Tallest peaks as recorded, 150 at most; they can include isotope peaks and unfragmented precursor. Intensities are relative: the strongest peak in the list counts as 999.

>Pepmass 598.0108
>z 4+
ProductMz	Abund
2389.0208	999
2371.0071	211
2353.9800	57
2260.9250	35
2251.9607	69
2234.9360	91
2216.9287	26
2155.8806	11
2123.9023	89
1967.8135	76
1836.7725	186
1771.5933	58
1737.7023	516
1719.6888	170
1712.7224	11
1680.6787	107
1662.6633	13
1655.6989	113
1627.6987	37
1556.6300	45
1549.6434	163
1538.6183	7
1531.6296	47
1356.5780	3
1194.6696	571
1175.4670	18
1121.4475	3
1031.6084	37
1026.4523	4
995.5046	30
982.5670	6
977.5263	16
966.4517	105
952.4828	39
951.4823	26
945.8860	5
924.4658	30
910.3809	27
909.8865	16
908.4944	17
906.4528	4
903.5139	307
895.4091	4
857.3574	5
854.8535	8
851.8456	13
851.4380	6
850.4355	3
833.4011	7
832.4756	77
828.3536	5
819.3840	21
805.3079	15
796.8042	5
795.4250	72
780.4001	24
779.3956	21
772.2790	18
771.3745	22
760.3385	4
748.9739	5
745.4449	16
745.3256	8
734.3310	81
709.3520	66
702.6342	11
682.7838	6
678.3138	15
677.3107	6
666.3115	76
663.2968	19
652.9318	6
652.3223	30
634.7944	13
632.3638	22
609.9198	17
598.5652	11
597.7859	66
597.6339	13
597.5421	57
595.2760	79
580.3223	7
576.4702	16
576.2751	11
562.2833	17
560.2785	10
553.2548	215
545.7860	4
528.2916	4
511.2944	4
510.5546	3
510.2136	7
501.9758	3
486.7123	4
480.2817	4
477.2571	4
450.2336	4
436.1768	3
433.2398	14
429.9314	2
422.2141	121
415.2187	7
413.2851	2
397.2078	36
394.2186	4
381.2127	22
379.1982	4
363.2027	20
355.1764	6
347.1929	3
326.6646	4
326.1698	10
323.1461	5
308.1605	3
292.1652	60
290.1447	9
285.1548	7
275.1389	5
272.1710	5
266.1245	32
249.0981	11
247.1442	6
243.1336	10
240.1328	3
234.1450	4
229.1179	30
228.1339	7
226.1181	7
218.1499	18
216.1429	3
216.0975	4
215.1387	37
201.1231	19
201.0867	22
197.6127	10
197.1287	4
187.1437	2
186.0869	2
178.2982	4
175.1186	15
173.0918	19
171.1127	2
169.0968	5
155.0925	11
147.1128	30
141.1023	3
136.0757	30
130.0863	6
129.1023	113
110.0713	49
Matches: no peptide assigned

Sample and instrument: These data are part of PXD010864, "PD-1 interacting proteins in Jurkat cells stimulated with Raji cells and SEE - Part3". Sample species: Homo sapiens. Sample details: strain: Jurkat T cells with Raji B cells; material: cell lysate; extract: Strep-Tactin affinity purification of PD-1 complexes. Peptides were generated by digestion with trypsin. Analysis was carried out on Orbitrap Fusion Lumos. Multiply charged fragments may be listed at their singly charged m/z, since the data were charge-deconvoluted.